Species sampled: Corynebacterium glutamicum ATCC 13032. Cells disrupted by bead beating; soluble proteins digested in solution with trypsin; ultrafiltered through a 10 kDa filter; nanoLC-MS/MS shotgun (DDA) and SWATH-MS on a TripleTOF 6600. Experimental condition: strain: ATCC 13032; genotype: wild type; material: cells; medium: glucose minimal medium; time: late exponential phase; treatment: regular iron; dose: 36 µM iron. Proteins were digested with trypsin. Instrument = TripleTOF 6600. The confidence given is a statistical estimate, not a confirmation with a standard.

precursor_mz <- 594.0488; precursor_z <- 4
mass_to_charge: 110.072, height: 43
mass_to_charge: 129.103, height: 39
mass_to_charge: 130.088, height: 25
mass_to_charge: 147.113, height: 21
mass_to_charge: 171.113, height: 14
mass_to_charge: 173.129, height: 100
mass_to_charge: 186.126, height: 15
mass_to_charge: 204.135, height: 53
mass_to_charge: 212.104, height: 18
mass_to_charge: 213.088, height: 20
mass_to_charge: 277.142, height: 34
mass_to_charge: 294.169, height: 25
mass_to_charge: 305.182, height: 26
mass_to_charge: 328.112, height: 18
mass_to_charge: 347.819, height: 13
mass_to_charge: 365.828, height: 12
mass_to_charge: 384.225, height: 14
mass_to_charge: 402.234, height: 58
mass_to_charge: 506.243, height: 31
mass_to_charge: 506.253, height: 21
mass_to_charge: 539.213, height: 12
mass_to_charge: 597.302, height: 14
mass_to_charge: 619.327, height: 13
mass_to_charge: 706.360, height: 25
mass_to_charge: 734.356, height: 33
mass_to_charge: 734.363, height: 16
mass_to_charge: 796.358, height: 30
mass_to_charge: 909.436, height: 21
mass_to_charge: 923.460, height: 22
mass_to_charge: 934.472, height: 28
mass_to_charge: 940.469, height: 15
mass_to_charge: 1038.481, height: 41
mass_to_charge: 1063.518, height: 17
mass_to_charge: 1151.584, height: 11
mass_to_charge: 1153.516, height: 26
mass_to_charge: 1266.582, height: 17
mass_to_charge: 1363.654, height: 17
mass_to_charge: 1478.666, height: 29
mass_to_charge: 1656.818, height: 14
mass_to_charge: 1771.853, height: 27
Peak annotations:
110.072,imm. H
129.103,y1-H2O
130.088,y1-NH3
147.113,y1
173.129,a2
204.135,y2
212.104,internal-PN
213.088,internal-PD
294.169,internal-HR
305.182,y3
328.112,internal-PDD
384.225,y4-H2O
402.234,y4
506.243,internal-HRPD
539.213,internal-PNPDD
706.360,b6
934.472,b8
940.469,y17^2+
1063.518,b9
Possible identities:
* SLHRPDIDELTRPNPDDPTGK, probability 0.90
Monoisotopic mass: 2372.1721 Da; Intensity explained: 57%; Bonds covered: 8 of 20; Source protein: Isoleucine--tRNA ligase (ileS, Q8NNP0); Location: 521-541; Species: Corynebacterium glutamicum; Precursor neutral mass: 2372.166 Da; Order taken from the database: S1-R4, P5-D6, I7-D8, L10-D17